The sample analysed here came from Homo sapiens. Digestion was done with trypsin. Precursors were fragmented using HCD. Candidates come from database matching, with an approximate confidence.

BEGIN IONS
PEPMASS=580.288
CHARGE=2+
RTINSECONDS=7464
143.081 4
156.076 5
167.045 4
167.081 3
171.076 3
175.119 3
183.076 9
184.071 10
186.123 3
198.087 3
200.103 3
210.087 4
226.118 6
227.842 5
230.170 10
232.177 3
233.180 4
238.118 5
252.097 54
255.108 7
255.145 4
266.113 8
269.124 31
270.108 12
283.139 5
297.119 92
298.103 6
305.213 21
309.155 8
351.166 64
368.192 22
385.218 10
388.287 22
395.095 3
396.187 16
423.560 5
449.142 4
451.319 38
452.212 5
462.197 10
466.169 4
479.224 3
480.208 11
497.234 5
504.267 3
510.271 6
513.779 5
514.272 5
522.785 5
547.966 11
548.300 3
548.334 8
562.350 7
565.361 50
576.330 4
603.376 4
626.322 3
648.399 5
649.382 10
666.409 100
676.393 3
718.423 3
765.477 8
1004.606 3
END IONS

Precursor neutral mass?
Evaluating 2 × (m/z − 1.00728) gives 1158.561 Da.

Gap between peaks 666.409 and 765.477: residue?
The residue mass of valine (V) is 99.068, which matches the gap of 99.068.

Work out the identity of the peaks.
y1 = 451.32; y2 = 565.36; y3 = 666.41; y4 = 765.48; b3 = 395.10; y2-NH3 = 548.33; y3-H2O = 648.40; y3-NH3 = 649.38; b2-H3PO4 = 183.08; b3-H3PO4 = 297.12; b4-H3PO4 = 396.19; b5-H3PO4 = 497.23; intact tag = 305.21

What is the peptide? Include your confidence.
(ac)-AS(ph)NVTNK(tmtpro) (0.99)

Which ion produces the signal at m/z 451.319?
At m/z 451.319: y1, corresponding to the last residue (K), charge 1+.

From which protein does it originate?
Heterogeneous nuclear ribonucleoprotein C-like 1 (HNRNPCL1, O60812), residues 2 to 8; the same sequence is also encoded elsewhere (other genes: 4).

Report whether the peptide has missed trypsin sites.
Zero missed sites.